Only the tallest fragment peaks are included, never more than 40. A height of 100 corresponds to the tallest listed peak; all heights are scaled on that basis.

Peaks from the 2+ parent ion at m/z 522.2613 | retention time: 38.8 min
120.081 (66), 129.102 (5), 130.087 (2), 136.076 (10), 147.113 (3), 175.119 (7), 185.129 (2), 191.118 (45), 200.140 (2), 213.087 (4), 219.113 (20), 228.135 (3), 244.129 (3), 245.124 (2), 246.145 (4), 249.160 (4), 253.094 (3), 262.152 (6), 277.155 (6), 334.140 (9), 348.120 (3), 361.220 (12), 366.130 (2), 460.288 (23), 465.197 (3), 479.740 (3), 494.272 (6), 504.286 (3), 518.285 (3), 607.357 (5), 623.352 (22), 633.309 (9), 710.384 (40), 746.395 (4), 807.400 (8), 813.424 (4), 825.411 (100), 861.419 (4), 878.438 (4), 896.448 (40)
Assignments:
| m/z | ion |
|---|---|
| 120.081 | immonium F |
| 136.076 | immonium Y |
| 175.119 | y1 |
| 191.118 | a2 |
| 219.113 | b2 |
| 245.124 | y2-NH3 |
| 262.152 | y2 |
| 334.140 | b3 |
| 348.120 | internal DSY-H2O |
| 361.220 | y3 |
| 366.130 | internal DSY |
| 460.288 | y4 |
| 465.197 | internal DSYV |
| 623.352 | y5 |
| 710.384 | y6 |
| 807.400 | y7-H2O |
| 825.411 | y7 |
| 878.438 | y8-H2O |
| 896.448 | y8 |
Ranking: {"FADSYVVSR": "99%"}
Mods: none
Calculated monoisotopic mass: 1042.5084 Da
Precursor mass error: -0.3 ppm
Matched intensity: 83%
Backbone bonds with an ion: 8 of 8
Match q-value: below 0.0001
Precursor neutral mass: 1042.508 Da
Probable second peptide in the scan: LKHDIPDLDELEK, charge 3, m/z 522.28; its peaks: y1 147.113, b4 494.272, y4 518.285, b5 607.357, y5 633.309, y6 746.395, y7 861.419

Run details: The sample was prepared from Moorella thermoacetica ATCC 39073. Proteolytic enzyme: trypsin. The spectra come from Orbitrap Fusion Lumos, and fragmentation was by HCD.